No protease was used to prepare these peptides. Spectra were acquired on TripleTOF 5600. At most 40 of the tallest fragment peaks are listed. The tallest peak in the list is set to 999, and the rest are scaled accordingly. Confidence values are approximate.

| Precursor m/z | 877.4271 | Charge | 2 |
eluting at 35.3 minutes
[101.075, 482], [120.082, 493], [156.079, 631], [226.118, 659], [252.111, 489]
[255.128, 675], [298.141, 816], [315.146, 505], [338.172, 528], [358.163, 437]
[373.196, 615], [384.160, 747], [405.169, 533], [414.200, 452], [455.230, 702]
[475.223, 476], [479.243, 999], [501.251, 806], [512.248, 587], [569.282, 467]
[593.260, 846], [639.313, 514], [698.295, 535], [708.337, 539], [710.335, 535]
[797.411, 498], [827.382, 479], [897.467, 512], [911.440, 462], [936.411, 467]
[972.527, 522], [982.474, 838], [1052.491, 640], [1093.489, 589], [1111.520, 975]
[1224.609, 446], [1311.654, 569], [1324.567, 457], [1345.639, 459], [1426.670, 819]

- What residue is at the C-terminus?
  Histidine, i.e. H.

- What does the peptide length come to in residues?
  16 amino acid residues.

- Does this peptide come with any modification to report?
  None to report.

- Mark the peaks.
  - 156.079: y1+ +H
- 455.230: y4+ +AEV
- 569.282: y5+ +N
- 911.440: y8+ +NVE
- 982.474: y9+ +A
- 1111.520: y10+ +E
- 1224.609: y11+ +I
- 1311.654: y12+ +S
- 1426.670: y13+ +D
- 512.248: b5-H2O+
- 414.200: int(EANV)

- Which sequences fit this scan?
  #1 DVIDSIEANVENAEVH | 0.99

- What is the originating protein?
  Syntaxin-7 (STX7, O15400), residues 201 to 216.

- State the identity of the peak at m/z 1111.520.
  Ion: y10+. m/z: 1111.520. Corresponds to the last 10 residues (EANVENAEVH), charge 1+.

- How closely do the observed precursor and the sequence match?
  Calc. m/z 877.4156, error +13.1 ppm.